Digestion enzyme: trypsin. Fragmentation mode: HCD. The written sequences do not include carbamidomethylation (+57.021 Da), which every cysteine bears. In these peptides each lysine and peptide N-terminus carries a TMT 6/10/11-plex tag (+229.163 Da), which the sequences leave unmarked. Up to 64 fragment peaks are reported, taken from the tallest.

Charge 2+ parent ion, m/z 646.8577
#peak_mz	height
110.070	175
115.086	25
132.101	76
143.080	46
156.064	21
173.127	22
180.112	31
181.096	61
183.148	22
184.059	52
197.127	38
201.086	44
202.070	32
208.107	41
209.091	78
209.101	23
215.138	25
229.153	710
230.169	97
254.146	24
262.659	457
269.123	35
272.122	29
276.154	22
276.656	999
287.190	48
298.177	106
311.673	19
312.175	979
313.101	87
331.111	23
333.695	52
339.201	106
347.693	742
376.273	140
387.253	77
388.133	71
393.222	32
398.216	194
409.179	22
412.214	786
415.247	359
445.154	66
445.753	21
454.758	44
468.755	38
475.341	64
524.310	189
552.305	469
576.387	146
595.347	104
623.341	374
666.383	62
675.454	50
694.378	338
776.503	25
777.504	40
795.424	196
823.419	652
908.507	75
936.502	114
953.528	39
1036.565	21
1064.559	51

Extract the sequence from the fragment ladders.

Neutral mass 1291.701 Da (precursor m/z 646.8577, 2+).

b ions, from the N-terminus, starting at a proton (1.007):
b1 287.190: +286.183 = G with the terminal +229.16
b2 415.247: +128.057 = Q
b3 552.305: +137.058 = H
b4 623.341: +71.036 = A
b5 694.378: +71.037 = A
b6 823.419: +129.041 = E
b7 936.502: +113.083 = L/I
b8 1064.559: +128.057 = Q
(MH+ - H2O) less the final b ion: 210.14 = a gap that may be L/I + P (this step gives no order)

These singly charged ions give only part of the sequence: GQHAAELQ[gap 210.14]. I and L are not distinguished.

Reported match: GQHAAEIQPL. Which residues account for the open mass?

210.14 = PL (calculated 210.137)
Total: 1291.709 Da calculated, 1291.701 Da from the precursor.

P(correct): 99%
What each peak is:
mz,ion
412.214,b6²⁺
347.693,b5²⁺
229.153,y2
823.419,b6
552.305,b3
623.341,b4
415.247,b2
694.378,b5
795.424,a6
398.216,b2-NH3
524.310,a3
110.070,Imm-H
936.502,b7
339.201,y3-H2O
595.347,a4
230.169,whole tag
387.253,a2
132.101,y1
908.507,a7
666.383,a5
1064.559,b8
287.190,b1
143.080,internal AA
201.086,internal AE
468.755,b7²⁺
272.122,internal AAE
115.086,internal AA-CO
209.101,internal HA
409.179,internal HAAE
1036.565,a8